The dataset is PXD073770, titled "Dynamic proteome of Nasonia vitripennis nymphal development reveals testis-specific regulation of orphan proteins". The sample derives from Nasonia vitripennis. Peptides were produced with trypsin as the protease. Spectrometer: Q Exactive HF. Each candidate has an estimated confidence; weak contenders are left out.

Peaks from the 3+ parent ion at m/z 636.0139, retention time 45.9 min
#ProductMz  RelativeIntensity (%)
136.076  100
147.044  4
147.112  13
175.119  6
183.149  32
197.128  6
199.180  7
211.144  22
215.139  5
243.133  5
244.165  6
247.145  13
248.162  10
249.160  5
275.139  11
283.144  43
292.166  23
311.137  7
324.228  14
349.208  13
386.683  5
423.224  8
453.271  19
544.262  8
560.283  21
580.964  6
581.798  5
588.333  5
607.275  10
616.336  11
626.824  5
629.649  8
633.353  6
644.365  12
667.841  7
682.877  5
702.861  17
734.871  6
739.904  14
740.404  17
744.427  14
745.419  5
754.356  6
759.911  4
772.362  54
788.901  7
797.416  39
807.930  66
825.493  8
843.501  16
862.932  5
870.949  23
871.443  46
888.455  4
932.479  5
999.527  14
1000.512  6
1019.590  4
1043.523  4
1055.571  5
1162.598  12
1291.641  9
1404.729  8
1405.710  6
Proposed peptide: YKPILEYKVPDHFEK (0.90)
Mods: none
Theoretical neutral mass: 1905.0036 Da
Mass error: +8.5 ppm
Matched intensity: 55%
Backbone bonds with an ion: 9 of 14
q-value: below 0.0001
Organism: Nasonia vitripennis
Explained peaks: immonium Y (136.076); y1 (147.112); int PI-CO (183.149); int VP (197.128); int PI (211.144); int LE-CO (215.139); int LE (243.133); b2-NH3 (275.139); b2 (292.166); int PIL (324.228); y6++ (386.683); y3 (423.224); int PILE (453.271); y4 (560.283); y9++ (581.798); int PILEY (616.336); y11++ (702.861); b6 (744.427); y6-H2O (754.356); y6 (772.362); y13++ (807.930); y8 (999.527); y9 (1162.598); y10 (1291.641); y11 (1404.729)